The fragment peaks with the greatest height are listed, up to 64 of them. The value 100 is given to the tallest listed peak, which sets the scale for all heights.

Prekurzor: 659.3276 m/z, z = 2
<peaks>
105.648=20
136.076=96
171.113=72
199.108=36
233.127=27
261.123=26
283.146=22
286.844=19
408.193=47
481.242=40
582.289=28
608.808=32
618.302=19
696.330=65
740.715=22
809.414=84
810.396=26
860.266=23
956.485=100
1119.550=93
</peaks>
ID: TPYFINTGNYK
Match probability: 99%
Modifications: none
Calculated mass: 1316.6401 Da
Mass error: +0.4 ppm
Explained intensity: 83%
Cleavages seen: 7 of 10
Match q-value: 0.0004
Protein: Orotate phosphoribosyltransferase (pyrE, A0A4P9CBM0)
Protein positions: 30-40
Organism: Eubacterium maltosivorans
Annotation: y4 (481.242), y5 (582.289), y6 (696.330), y7 (809.414), y8 (956.485), y9 (1119.550), y10++ (608.808), b2 (199.108), a2 (171.113), int. PY-CO (233.127), int. PY (261.123), int. PYF (408.193), Imm-Y (136.076)

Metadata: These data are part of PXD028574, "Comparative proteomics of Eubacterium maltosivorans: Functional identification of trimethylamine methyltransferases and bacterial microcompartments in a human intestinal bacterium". The analysed material came from Eubacterium maltosivorans. Eubacterium maltosivorans, a human gut bacterium, was grown on different quaternary amines (carnitine, choline, betaine) and a further condition to identify proteins such as trimethylamine methyltransferases and bacterial microcompartment proteins involved in their degradation. Each condition was done in two biological replicates and analysed by shotgun proteomics. Experimental condition: material: cells; medium: basal medium with 2.5 g/L peptone and 2.5 g/L yeast extract; time: late exponential phase. Digestion was done with trypsin. Acquired on Orbitrap Exploris 480 with HCD.